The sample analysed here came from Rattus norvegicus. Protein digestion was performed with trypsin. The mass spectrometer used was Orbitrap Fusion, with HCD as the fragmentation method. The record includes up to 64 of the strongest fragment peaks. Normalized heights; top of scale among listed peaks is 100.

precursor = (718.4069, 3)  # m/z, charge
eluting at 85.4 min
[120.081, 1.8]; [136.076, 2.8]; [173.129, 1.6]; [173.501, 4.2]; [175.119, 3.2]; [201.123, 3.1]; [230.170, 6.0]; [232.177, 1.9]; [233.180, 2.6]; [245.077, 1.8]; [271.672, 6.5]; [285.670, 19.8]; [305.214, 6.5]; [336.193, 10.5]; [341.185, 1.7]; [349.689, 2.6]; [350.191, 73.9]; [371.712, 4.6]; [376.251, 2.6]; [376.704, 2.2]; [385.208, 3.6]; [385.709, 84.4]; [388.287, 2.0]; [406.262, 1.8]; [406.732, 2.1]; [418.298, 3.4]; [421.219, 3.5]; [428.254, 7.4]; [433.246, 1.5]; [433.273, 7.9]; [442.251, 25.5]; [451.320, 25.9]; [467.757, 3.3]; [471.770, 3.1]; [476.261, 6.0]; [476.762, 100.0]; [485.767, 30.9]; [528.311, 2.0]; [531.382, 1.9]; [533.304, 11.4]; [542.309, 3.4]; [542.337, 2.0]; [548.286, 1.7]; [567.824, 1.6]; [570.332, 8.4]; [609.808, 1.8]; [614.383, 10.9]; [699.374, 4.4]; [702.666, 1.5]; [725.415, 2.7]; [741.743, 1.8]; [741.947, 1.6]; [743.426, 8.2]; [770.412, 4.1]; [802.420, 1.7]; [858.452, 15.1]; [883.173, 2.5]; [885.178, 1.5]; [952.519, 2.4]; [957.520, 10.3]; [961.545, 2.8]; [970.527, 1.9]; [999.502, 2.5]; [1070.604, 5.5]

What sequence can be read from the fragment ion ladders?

The precursor appears at m/z 718.4069 with charge 3+; its neutral mass is 2152.199 Da.

The y ions, taken from the C-terminus, build up from water plus a proton (19.018):
y1 451.320: +432.302 = K(+304.21)
y2 614.383: +163.063 = Y
y3 743.426: +129.043 = E
y4 858.452: +115.026 = D
y5 957.520: +99.068 = V
y6 1070.604: +113.084 = L/I
End of the y ladder to MH+: 1082.60 = a gap (residues unknown)

b series, read from the N-terminus, beginning at a proton (1.007):
b1 376.251: +375.244 = A with the terminal +304.21
b2 433.273: +57.022 = G
b3 570.332: +137.059 = H
b4 699.374: +129.042 = E
b5 770.412: +71.038 = A
b7 970.527: +200.115 = maybe L/I + S, or T + V; order not shown

The complement of y 1070.604 lies 113.08 from b 970.527: L/I

Result: [TMTpro]-AGHEA[200.115 Da]LLVDEYK[TMTpro], incomplete where a mass is shown. Any L could be I.

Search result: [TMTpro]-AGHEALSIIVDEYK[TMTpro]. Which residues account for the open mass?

LS weighs 200.116, for the gap of 200.115.
Total: 2152.203 Da calculated, 2152.199 Da from the precursor.

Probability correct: 99%
Fragment annotation:
451.320: y1
614.383: y2
743.426: y3
858.452: y4
957.520: y5
1070.604: y6
376.251: b1
433.273: b2
570.332: b3
285.670: b3++
699.374: b4
350.191: b4++
770.412: b5
385.709: b5++
442.251: b6++
970.527: b7
485.767: b7++
542.309: b8++
725.415: y3-H2O
421.219: y4-NH3++
341.185: b4-H2O++
376.704: b5-H2O++
433.246: b6-H2O++
952.519: b7-H2O
476.762: b7-H2O++
533.304: b8-H2O++
542.337: a3
173.129: int LS-CO
201.123: int LS
245.077: int DE
136.076: immonium Y
305.214: intact tag